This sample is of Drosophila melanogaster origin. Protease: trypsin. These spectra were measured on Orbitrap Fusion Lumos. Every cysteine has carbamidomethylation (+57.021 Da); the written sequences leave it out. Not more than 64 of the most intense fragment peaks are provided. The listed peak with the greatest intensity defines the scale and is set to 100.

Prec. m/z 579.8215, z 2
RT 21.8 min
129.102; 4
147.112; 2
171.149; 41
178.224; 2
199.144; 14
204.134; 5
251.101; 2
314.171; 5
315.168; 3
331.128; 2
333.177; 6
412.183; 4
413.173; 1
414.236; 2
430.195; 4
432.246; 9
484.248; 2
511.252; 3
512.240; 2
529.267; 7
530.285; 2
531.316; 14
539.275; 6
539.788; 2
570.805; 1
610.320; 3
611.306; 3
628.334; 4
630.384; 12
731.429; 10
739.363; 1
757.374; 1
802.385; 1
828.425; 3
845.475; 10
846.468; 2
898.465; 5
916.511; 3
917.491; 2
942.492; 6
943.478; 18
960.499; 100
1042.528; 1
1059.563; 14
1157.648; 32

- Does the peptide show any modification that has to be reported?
  No, there is none to report.

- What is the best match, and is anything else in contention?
  VVDNTVVVEGK
Match confidence: 0.99

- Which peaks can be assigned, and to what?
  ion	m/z
y1-H2O	129.102
y1	147.112
a2	171.149
b2	199.144
y2	204.134
b3	314.171
y3-H2O	315.168
internal DNT	331.128
y3	333.177
y4-H2O	414.236
internal VDNT	430.195
y4	432.246
b5-H2O	511.252
b5-NH3	512.240
b5	529.267
y10 2+	530.285
y5	531.316
b6-H2O	610.320
b6-NH3	611.306
b6	628.334
y6	630.384
y7	731.429
y8	845.475
y9-H2O	942.492
y9-NH3	943.478
y9	960.499
y10	1059.563

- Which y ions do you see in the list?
  y1, y2, y3, y4, y5, y6, y7, y8, y9 and y10.

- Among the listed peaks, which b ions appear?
  b2, b3, b5 and b6.

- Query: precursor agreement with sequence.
  theoretical_mz=579.8219; error=-0.7 ppm.